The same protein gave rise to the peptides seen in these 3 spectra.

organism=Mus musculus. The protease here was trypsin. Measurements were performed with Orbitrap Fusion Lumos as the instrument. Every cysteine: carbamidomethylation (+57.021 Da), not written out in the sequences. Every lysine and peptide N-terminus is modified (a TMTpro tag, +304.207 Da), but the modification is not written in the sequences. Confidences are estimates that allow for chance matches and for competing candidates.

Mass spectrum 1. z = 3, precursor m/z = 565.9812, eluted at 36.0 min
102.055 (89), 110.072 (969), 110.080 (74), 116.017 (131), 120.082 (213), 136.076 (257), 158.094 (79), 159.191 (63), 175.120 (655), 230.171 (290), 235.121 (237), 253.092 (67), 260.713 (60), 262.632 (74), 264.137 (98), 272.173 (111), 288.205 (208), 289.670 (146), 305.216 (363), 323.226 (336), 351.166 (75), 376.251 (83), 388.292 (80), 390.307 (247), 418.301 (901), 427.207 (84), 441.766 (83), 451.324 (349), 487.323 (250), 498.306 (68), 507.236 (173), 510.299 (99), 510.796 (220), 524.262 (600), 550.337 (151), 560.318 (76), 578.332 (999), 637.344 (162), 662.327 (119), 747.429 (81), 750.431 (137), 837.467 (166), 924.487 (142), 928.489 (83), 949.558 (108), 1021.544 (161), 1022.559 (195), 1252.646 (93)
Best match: ICPPSSLLPHDR
Confidence: 0.99
Alternatives: none in contention
Identified fragments:
102.055 89 n/a
110.072 969 immonium H
110.080 74 n/a
116.017 131 n/a
120.082 213 n/a
136.076 257 n/a
158.094 79 y1-NH3+
159.191 63 n/a
175.120 655 y1+
230.171 290 n/a
235.121 237 internal PH
253.092 67 internal HD
260.713 60 n/a
262.632 74 y4++
264.137 98 n/a
272.173 111 n/a
288.205 208 n/a
289.670 146 n/a
305.216 363 cleaved tag
323.226 336 n/a
351.166 75 n/a
376.251 83 n/a
388.292 80 n/a
390.307 247 a1+
418.301 901 b1+
427.207 84 y3+
441.766 83 n/a
451.324 349 n/a
487.323 250 n/a
498.306 68 n/a
507.236 173 y4-NH3+
510.299 99 n/a
510.796 220 n/a
524.262 600 y4+
550.337 151 a2+
560.318 76 b2-H2O+
578.332 999 b2+
637.344 162 y5+
662.327 119 n/a
747.429 81 n/a
750.431 137 y6+
837.467 166 y7+
924.487 142 y8+
928.489 83 b6-H2O+
949.558 108 n/a
1021.544 161 y9+
1022.559 195 n/a
1252.646 93 n/a

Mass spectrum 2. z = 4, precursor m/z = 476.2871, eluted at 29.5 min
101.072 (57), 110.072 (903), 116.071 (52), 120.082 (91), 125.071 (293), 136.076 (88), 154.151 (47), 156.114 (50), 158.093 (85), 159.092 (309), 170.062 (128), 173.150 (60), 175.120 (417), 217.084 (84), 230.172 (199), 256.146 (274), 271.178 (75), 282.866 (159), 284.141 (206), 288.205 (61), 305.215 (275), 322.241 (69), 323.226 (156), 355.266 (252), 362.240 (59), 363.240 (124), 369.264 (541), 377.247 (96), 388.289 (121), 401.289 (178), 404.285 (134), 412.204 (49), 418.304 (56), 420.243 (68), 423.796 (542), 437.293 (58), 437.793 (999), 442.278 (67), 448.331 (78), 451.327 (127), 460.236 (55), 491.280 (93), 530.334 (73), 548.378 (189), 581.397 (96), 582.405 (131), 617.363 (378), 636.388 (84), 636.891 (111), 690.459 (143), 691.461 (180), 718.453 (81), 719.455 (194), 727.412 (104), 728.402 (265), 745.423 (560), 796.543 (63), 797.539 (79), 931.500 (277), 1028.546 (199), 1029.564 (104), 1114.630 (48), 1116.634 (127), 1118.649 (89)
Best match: KHPWQSELLR
Confidence: 0.99
Alternatives: none in contention
Identified fragments:
101.072 57 immonium Q
110.072 903 immonium H
116.071 52 n/a
120.082 91 n/a
125.071 293 n/a
136.076 88 n/a
154.151 47 n/a
156.114 50 n/a
158.093 85 y1-NH3+
159.092 309 immonium W
170.062 128 n/a
173.150 60 n/a
175.120 417 y1+
217.084 84 internal SE
230.172 199 n/a
256.146 274 internal PW-CO
271.178 75 y2-NH3+
282.866 159 n/a
284.141 206 internal PW
288.205 61 y2+
305.215 275 cleaved tag
322.241 69 n/a
323.226 156 n/a
355.266 252 n/a
362.240 59 n/a
363.240 124 n/a
369.264 541 b1++
377.247 96 n/a
388.289 121 n/a
401.289 178 y3+
404.285 134 n/a
412.204 49 n/a
418.304 56 n/a
420.243 68 n/a
423.796 542 n/a
437.293 58 n/a
437.793 999 b2++
442.278 67 n/a
448.331 78 n/a
451.327 127 n/a
460.236 55 n/a
491.280 93 n/a
530.334 73 y4+
548.378 189 n/a
581.397 96 n/a
582.405 131 n/a
617.363 378 y5+
636.388 84 n/a
636.891 111 n/a
690.459 143 n/a
691.461 180 n/a
718.453 81 n/a
719.455 194 n/a
727.412 104 y6-H2O+
728.402 265 y6-NH3+
745.423 560 y6+
796.543 63 n/a
797.539 79 n/a
931.500 277 y7+
1028.546 199 y8+
1029.564 104 n/a
1114.630 48 n/a
1116.634 127 n/a
1118.649 89 n/a

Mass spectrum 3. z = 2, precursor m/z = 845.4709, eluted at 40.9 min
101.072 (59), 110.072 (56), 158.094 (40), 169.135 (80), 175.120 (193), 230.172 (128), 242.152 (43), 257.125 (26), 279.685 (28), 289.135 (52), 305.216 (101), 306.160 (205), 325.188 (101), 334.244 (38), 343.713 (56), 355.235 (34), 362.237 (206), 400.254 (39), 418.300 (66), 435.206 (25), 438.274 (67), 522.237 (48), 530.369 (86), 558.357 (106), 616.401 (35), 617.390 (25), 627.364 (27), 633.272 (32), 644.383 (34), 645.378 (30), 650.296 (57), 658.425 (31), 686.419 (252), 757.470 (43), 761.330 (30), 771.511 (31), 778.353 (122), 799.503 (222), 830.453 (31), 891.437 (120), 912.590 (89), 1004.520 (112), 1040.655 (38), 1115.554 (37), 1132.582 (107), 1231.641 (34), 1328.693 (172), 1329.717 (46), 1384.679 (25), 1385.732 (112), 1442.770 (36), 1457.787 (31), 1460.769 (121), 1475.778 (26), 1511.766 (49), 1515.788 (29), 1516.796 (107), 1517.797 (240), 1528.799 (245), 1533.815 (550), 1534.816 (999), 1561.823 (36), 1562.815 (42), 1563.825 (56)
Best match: GPVQLIQQSEMR
Confidence: 0.99
Alternatives: none in contention
Identified fragments:
101.072 59 immonium Q
110.072 56 n/a
158.094 40 y1-NH3+
169.135 80 n/a
175.120 193 y1+
230.172 128 n/a
242.152 43 n/a
257.125 26 n/a
279.685 28 n/a
289.135 52 y2-NH3+
305.216 101 cleaved tag
306.160 205 y2+
325.188 101 internal PVQ
334.244 38 a1+
343.713 56 n/a
355.235 34 internal QLI
362.237 206 b1+
400.254 39 n/a
418.300 66 n/a
435.206 25 y3+
438.274 67 internal PVQL
522.237 48 y4+
530.369 86 a3+
558.357 106 b3+
616.401 35 n/a
617.390 25 n/a
627.364 27 n/a
633.272 32 y5-NH3+
644.383 34 n/a
645.378 30 n/a
650.296 57 y5+
658.425 31 a4+
686.419 252 b4+
757.470 43 n/a
761.330 30 y6-NH3+
771.511 31 a5+
778.353 122 y6+
799.503 222 b5+
830.453 31 n/a
891.437 120 y7+
912.590 89 b6+
1004.520 112 y8+
1040.655 38 b7+
1115.554 37 y9-NH3+
1132.582 107 y9+
1231.641 34 y10+
1328.693 172 y11+
1329.717 46 n/a
1384.679 25 n/a
1385.732 112 n/a
1442.770 36 n/a
1457.787 31 n/a
1460.769 121 n/a
1475.778 26 n/a
1511.766 49 n/a
1515.788 29 n/a
1516.796 107 n/a
1517.797 240 n/a
1528.799 245 n/a
1533.815 550 n/a
1534.816 999 n/a
1561.823 36 n/a
1562.815 42 n/a
1563.825 56 n/a

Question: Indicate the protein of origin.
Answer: BTB/POZ domain-containing protein KCTD16 (Kctd16, Q5DTY9).

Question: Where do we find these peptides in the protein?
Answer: ICPPSSLLPHDR (150-161), GPVQLIQQSEMR (348-359), KHPWQSELLR (414-423).

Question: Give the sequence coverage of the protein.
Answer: In residues: 34 of 427, or 8%.